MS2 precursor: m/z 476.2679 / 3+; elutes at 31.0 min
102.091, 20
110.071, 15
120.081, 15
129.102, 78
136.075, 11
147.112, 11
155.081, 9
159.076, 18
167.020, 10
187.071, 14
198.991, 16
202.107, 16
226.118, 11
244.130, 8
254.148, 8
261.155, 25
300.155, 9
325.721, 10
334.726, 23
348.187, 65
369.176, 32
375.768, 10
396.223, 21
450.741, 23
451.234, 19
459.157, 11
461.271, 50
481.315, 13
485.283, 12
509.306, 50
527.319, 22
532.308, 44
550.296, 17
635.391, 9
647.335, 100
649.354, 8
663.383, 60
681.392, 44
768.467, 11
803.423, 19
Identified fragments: 147.112 y1 +K, 261.155 y2 +N, 348.187 y3 +S, 461.271 y4 +L, 532.308 y5 +A, 647.335 y6 +D, 803.423 y8 +GV, 450.741 y9^2 +P, 187.071 b2 +EG, 527.319 b5 +KVL, 681.392 b7 +PG, 129.102 y1-18, 244.130 y2-17, 396.223 b4-18, 509.306 b5-18, 663.383 b7-18, 159.076 a2, 155.081 PG internal, 254.148 PGV internal, 300.155 DAL internal, 369.176 PGVD internal
Peptide: EGKVLPGVDALSNK [near certain]
PTMs: none; Chemical formula: C62H107N17O21; Theoretical neutral mass: 1425.7827 Da; Precursor mass error: -0.6 ppm; Matched intensity: 74%; Bond coverage: 10 of 13; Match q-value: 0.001; From protein: Phosphoglycerate kinase (LOC103510946, A0A1S3D5F9); Protein positions: 402-415; Taxon: Diaphorina citri; Neutral mass: 1425.782 Da; Residues the ladder does not order: E1-G2, K3-L5

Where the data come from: Organism of origin: Diaphorina citri. The peptides under study were measured in the absence of a protease digestion step. Analysis was carried out on Orbitrap Fusion Lumos.